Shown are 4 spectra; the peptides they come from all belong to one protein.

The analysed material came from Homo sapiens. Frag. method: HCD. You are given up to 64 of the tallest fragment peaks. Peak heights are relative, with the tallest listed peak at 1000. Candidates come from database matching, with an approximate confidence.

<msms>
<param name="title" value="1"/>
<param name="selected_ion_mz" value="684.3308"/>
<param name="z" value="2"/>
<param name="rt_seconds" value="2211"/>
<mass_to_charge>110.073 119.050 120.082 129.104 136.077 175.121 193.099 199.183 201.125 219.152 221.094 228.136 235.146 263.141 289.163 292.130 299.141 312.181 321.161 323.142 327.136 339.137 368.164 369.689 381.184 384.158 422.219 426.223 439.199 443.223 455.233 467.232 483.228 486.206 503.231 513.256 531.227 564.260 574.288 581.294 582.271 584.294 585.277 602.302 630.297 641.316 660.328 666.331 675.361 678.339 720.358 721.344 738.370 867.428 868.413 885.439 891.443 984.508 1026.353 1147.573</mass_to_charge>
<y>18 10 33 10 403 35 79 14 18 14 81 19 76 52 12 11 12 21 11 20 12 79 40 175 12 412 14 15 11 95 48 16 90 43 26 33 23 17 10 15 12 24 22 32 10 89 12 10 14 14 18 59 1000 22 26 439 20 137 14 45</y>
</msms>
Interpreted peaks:
| m/z | ion |
|---|---|
| 175.121 | y1 +R |
| 289.163 | y2 +N |
| 426.223 | y3 +H |
| 513.256 | y4 +S |
| 584.294 | y5 +A |
| 641.316 | y6 +G |
| 321.161 | y6^2+ |
| 738.370 | y7 +P |
| 369.689 | y7^2+ |
| 885.439 | y8 +F |
| 443.223 | y8^2+ |
| 984.508 | y9 +V |
| 1147.573 | y10 +Y |
| 574.288 | y10^2+ |
| 221.094 | b2 +GY |
| 384.158 | b3 +Y |
| 483.228 | b4 +V |
| 630.297 | b5 +F |
| 720.358 | y7-H2O |
| 721.344 | y7-NH3 |
| 867.428 | y8-H2O |
| 868.413 | y8-NH3 |
| 193.099 | a2 |
| 455.233 | a4 |
| 602.302 | a5 |
| 235.146 | YV-CO internal |
| 263.141 | YV internal |
| 299.141 | YY-CO internal |
| 327.136 | YY internal |
| 564.260 | PGASHN internal |
| 110.073 | imm. H |
| 120.082 | imm. F |
| 136.077 | imm. Y |
Peptide: GYYVFPGASHNR [99%]

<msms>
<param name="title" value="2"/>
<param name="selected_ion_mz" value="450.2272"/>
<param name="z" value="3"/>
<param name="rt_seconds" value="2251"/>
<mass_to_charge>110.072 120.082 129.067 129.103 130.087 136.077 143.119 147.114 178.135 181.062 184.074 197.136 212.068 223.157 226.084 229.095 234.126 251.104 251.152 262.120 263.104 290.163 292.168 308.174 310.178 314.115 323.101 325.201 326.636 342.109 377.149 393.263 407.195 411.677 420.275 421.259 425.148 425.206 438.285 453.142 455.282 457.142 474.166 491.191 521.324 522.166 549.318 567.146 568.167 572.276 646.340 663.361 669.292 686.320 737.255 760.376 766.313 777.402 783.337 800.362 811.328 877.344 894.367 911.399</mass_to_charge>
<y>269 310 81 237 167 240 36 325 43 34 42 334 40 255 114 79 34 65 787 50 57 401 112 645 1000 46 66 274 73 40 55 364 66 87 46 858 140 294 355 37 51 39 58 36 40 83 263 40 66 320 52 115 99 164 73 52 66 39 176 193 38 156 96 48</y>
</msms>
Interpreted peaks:
| m/z | ion |
|---|---|
| 147.114 | y1 +K |
| 310.178 | y2 +Y |
| 425.206 | y3 +D |
| 572.276 | y4 +F |
| 686.320 | y5 +N |
| 800.362 | y6 +N |
| 251.152 | b2 +HL |
| 308.174 | b3 +G |
| 421.259 | b4 +I |
| 549.318 | b5 +Q |
| 663.361 | b6 +N |
| 777.402 | b7 +N |
| 129.103 | y1-H2O |
| 130.087 | y1-NH3 |
| 292.168 | y2-H2O |
| 407.195 | y3-H2O |
| 669.292 | y5-NH3 |
| 783.337 | y6-NH3 |
| 911.399 | y7-NH3 |
| 290.163 | b3-H2O |
| 646.340 | b6-NH3 |
| 760.376 | b7-NH3 |
| 223.157 | a2 |
| 393.263 | a4 |
| 521.324 | a5 |
| 229.095 | NN internal |
| 234.126 | NF-CO internal |
| 262.120 | NF internal |
| 263.104 | FD internal |
| 377.149 | NFD internal |
| 491.191 | NNFD internal |
| 110.072 | imm. H |
| 120.082 | imm. F |
| 136.077 | imm. Y |
Peptide: HLGIQNNFDYK [99%]

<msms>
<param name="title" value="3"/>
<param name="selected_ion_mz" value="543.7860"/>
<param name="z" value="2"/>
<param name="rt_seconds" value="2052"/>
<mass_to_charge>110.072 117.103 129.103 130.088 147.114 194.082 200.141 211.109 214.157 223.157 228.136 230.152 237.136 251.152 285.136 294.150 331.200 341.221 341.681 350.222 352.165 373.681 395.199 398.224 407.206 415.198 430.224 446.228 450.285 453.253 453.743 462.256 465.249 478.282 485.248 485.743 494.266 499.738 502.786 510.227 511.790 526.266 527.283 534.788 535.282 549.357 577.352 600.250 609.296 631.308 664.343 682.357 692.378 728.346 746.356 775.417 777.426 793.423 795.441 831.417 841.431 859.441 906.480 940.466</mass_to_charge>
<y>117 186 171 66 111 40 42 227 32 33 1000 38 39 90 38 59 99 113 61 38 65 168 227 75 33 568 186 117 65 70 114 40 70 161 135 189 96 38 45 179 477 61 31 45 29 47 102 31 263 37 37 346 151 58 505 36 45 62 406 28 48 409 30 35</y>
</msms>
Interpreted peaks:
| m/z | ion |
|---|---|
| 147.114 | y1 +K |
| 294.150 | y2 +M[Oxidation] |
| 395.199 | y3 +T |
| 510.227 | y4 +D |
| 609.296 | y5 +V |
| 746.356 | y6 +H |
| 373.681 | y6^2+ |
| 859.441 | y7 +I |
| 430.224 | y7^2+ |
| 228.136 | b2 +VQ |
| 341.221 | b3 +I |
| 478.282 | b4 +H |
| 577.352 | b5 +V |
| 692.378 | b6 +D |
| 793.423 | b7 +T |
| 940.466 | b8 +M[Oxidation] |
| 129.103 | y1-H2O |
| 130.088 | y1-NH3 |
| 230.152 | y2-CH4SO |
| 331.200 | y3-CH4SO |
| 446.228 | y4-CH4SO |
| 682.357 | y6-CH4SO |
| 728.346 | y6-H2O |
| 341.681 | y6-CH4SO^2+ |
| 795.441 | y7-CH4SO |
| 841.431 | y7-H2O |
| 398.224 | y7-CH4SO^2+ |
| 485.248 | y8-H2O^2+ |
| 485.743 | y8-NH3^2+ |
| 211.109 | b2-NH3 |
| 775.417 | b7-H2O |
| 200.141 | a2 |
| 450.285 | a4 |
| 549.357 | a5 |
| 511.790 | parent-CH4SO^2+ |
| 534.788 | parent-H2O^2+ |
| 223.157 | IH-CO internal |
| 237.136 | HV internal |
| 251.152 | IH internal |
| 350.222 | IHV internal |
| 352.165 | HVD internal |
| 465.249 | IHVD internal |
| 110.072 | imm. H |
Peptide: VQIHVDTM[Oxidation]K [99%]

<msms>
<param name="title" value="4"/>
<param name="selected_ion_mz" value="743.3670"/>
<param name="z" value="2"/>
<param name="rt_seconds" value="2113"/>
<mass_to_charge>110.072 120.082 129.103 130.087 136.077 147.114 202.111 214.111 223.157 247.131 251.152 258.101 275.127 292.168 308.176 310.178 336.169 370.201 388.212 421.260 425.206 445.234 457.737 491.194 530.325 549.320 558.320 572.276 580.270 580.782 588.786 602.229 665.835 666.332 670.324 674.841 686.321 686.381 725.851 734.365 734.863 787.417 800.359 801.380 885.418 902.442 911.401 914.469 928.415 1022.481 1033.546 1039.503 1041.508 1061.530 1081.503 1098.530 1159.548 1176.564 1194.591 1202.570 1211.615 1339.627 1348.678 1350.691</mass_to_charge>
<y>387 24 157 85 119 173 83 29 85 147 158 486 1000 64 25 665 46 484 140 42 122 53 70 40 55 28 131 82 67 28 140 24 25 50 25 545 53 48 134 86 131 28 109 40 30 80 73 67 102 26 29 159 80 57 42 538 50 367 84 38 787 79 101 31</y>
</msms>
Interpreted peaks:
| m/z | ion |
|---|---|
| 147.114 | y1 +K |
| 310.178 | y2 +Y |
| 425.206 | y3 +D |
| 572.276 | y4 +F |
| 686.321 | y5 +N |
| 800.359 | y6 +N |
| 928.415 | y7 +Q |
| 1041.508 | y8 +I |
| 1098.530 | y9 +G |
| 1211.615 | y10 +L |
| 1348.678 | y11 +H |
| 674.841 | y11^2+ |
| 275.127 | b2 +HH |
| 388.212 | b3 +L |
| 445.234 | b4 +G |
| 558.320 | b5 +I |
| 686.381 | b6 +Q |
| 914.469 | b8 +NN |
| 457.737 | b8^2+ |
| 1061.530 | b9 +F |
| 1176.564 | b10 +D |
| 588.786 | b10^2+ |
| 1339.627 | b11 +Y |
| 670.324 | b11^2+ |
| 129.103 | y1-H2O |
| 130.087 | y1-NH3 |
| 292.168 | y2-H2O |
| 911.401 | y7-NH3 |
| 1081.503 | y9-NH3 |
| 1194.591 | y10-NH3 |
| 665.835 | y11-H2O^2+ |
| 666.332 | y11-NH3^2+ |
| 370.201 | b3-H2O |
| 580.270 | b10-NH3^2+ |
| 247.131 | a2 |
| 530.325 | a5 |
| 1033.546 | a9 |
| 734.365 | parent-H2O^2+ |
| 734.863 | parent-NH3^2+ |
| 223.157 | HL-CO internal |
| 251.152 | HL internal |
| 308.176 | HLG internal |
| 421.260 | HLGI internal |
| 491.194 | NNFD internal |
| 110.072 | imm. H |
| 120.082 | imm. F |
| 136.077 | imm. Y |
Peptide: HHLGIQNNFDYK [99%]

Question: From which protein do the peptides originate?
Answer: Deoxynucleoside triphosphate triphosphohydrolase SAMHD1 (SAMHD1, Q9Y3Z3).

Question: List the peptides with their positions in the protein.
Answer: VQIHVDTMK (108-116), GYYVFPGASHNR (153-164), HHLGIQNNFDYK (321-332), HLGIQNNFDYK (322-332).

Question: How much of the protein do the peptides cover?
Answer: Coverage: 33 of 626 residues, 5%.